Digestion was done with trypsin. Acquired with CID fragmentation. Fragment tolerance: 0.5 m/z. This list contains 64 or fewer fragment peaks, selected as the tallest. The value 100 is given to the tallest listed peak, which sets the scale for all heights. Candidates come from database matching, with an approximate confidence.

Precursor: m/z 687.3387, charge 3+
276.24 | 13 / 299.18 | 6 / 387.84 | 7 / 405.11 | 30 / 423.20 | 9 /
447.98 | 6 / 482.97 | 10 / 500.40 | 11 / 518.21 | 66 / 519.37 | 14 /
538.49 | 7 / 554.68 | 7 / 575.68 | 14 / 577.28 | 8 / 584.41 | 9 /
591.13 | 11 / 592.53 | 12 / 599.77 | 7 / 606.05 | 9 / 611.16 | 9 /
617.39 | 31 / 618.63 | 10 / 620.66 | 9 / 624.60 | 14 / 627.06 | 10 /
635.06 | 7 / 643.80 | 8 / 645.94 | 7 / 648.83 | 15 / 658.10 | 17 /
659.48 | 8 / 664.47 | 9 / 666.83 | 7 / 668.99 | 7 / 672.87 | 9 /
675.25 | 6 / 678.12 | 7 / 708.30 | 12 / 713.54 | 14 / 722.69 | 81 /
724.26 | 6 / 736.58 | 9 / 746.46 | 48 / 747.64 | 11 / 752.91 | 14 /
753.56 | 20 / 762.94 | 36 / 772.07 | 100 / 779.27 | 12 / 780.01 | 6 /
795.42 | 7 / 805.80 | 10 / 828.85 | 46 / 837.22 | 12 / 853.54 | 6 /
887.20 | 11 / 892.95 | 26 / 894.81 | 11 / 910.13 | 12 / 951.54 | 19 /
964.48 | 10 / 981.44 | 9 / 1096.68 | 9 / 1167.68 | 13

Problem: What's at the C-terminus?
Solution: Residue: arginine (R).

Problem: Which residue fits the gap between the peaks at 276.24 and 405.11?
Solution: Measured gap 128.87 versus residue mass 129.04: a match to glutamate (E).

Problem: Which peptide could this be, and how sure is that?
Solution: ASETLNHLDWFEVLETR
Assignment confidence: 0.99

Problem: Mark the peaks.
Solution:
772.07 b13(2+)
722.69 b12(2+) or y11(2+)
518.21 y4
746.46 y6
828.85 b14(2+)
762.94 b13-18(2+)
617.39 y5
405.11 y3
892.95 b15(2+)
753.56 b7
951.54 y15(2+)
658.10 b11(2+)
648.83 b11-18(2+)
713.54 b12-18(2+)
519.37 y4 M+1
1167.68 b10
276.24 y2
500.40 y4-18
887.20 y14(2+)
747.64 y6 M+1
981.44 b9
584.41 b10(2+)
780.01 y12(2+)

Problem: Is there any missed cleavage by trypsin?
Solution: It has none.

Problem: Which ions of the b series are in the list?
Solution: b7, b9, b10, b11, b13, b14 and b15.

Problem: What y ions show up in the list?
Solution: y2, y3, y4, y5, y6, y12, y14 and y15.